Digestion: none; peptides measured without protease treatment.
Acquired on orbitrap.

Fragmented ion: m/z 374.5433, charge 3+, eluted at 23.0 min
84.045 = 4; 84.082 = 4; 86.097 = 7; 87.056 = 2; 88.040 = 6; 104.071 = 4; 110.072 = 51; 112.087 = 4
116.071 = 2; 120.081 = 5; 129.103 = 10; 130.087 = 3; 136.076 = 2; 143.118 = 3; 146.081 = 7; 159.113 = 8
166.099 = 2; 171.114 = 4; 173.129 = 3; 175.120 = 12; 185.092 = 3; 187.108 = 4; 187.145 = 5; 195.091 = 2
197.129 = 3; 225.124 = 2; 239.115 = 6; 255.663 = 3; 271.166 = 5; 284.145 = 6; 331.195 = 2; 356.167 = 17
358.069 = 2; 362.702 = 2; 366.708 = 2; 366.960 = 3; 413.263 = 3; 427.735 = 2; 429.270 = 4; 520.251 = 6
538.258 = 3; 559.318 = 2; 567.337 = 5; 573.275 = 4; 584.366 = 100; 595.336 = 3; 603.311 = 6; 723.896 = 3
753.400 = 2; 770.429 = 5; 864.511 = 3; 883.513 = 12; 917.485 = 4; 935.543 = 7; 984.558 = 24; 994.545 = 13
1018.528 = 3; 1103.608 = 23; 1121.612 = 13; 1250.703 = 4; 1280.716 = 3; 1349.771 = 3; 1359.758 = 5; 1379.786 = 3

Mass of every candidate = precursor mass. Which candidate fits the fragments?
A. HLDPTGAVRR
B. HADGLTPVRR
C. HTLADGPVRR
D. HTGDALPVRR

C (HTLADGPVRR). Looking at matched b and y ions, we get 2 for A, 2 for B, 7 for C and 4 for D.

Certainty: very likely, 90%
Fragment matches: immonium L/I at 86.10 | immonium D at 88.04 | immonium H at 110.07 | immonium R-NH3 at 112.09 | y1 at 175.12 | int. PV at 197.13 | b2 at 239.12 | y4-NH3^2+ at 255.66 | y3-NH3 at 413.26 | b5-H2O at 520.25 | b5 at 538.26 | y5-NH3 at 567.34 | y5 at 584.37 | y7-NH3 at 753.40 | y7 at 770.43 | y8 at 883.51 | y9 at 984.56